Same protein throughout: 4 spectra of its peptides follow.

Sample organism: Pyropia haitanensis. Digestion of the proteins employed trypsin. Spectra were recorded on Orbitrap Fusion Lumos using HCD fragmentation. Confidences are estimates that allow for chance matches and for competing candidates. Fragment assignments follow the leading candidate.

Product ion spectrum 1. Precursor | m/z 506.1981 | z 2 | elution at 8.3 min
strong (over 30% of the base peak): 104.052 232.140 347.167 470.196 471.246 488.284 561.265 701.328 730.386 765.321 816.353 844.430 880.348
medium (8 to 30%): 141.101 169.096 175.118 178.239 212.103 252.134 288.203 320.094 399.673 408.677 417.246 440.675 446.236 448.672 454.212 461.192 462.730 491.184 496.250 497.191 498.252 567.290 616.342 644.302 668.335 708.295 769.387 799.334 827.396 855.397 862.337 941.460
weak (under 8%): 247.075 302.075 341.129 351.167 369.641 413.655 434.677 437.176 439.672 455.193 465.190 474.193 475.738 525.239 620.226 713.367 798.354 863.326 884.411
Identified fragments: y_1 +R at 175.118 | y_2 +G at 232.140 | y_3 +D at 347.167 | y_4 +V at 446.236 | y_5 +D at 561.265 | y_6 +M(ox) at 708.295 | y_7 +G at 765.321 | y_8 +N(deam) at 880.348 | y_8^2 at 440.675 | b_2 +MN(deam) at 247.075 | y_6-CH4SO at 644.302 | y_8-CH4SO at 816.353 | y_8-H2O at 862.337 | y_8-NH3 at 863.326 | y_8-CH4SO^2 at 408.677 | precursor-H2O^2 at 497.191 | internal N(deam)GM(ox) at 320.094 | immonium M at 104.052
Proposed sequence: MN(deam)GM(ox)DVDGR [confident, 99%]

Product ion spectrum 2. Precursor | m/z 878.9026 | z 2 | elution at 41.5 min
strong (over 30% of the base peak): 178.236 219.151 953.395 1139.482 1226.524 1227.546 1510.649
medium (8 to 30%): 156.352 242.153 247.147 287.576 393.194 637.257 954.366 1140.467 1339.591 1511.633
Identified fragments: y_3 +SMR at 393.194 | y_5 +DE at 637.257 | y_8 +NTT at 953.395 | y_9 +W at 1139.482 | y_10 +S at 1226.524 | y_11 +L at 1339.591 | y_13 +GN at 1510.649 | b_2 +FV at 247.147 | a_2 at 219.151
Proposed sequence: FVGNLSWNTTDESMR [confident, 99%]

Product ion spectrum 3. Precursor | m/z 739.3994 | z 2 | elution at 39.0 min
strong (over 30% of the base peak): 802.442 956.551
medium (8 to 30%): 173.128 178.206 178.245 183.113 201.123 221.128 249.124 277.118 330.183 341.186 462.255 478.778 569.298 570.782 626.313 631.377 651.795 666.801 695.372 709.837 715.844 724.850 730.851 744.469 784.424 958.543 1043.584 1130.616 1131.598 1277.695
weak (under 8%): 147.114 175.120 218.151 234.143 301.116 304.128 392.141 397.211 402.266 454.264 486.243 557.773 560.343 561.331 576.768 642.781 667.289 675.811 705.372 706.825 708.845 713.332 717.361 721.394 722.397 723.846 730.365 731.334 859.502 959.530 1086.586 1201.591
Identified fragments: y_1 +K at 147.114 | y_2 +A at 218.151 | y_4 +AI at 402.266 | y_6 +SA at 560.343 | y_7 +A at 631.377 | y_8 +L at 744.469 | y_9 +D at 859.502 | y_10 +P at 956.551 | y_10^2 at 478.778 | y_11 +S at 1043.584 | y_12 +S at 1130.616 | y_13 +F at 1277.695 | b_2 +VT at 201.123 | b_2-H2O at 183.113 | b_3-H2O at 330.183 | a_2 at 173.128 | internal PDLA at 397.211
Proposed sequence: VTFSSPDLASAAIAK [confident, 99%]

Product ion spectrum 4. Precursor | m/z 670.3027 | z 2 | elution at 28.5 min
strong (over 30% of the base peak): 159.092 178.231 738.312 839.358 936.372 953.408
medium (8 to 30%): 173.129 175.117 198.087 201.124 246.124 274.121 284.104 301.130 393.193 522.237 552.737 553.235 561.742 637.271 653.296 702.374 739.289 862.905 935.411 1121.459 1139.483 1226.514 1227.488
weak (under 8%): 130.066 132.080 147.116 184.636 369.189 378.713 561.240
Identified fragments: y_1 +R at 175.117 | y_3 +SM at 393.193 | y_4 +E at 522.237 | y_5 +D at 637.271 | y_6 +T at 738.312 | y_7 +T at 839.358 | y_8 +N at 953.408 | y_9 +W at 1139.483 | y_10 +S at 1226.514 | b_2 +LS at 201.124 | y_8-NH3 at 936.372 | y_9-H2O at 1121.459 | y_9-H2O^2 at 561.240 | b_3-H2O at 369.189 | a_2 at 173.129 | internal SW-CO at 246.124 | internal SW at 274.121 | internal WN at 301.130 | immonium W at 159.092 | y_9-H2O^2 M+1 at 561.742
Proposed sequence: LSWNTTDESMR [confident, 99%]

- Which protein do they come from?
  Uncharacterized protein (I4F81_000433, A0ACC3BIP5, Pyropia yezoensis).

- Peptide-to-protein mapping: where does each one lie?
  FVGNLSWNTTDESMR (57-71), LSWNTTDESMR (61-71), VTFSSPDLASAAIAK (104-118), MNGMDVDGR (119-127).

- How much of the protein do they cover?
  28% of the sequence (39 out of 139 residues).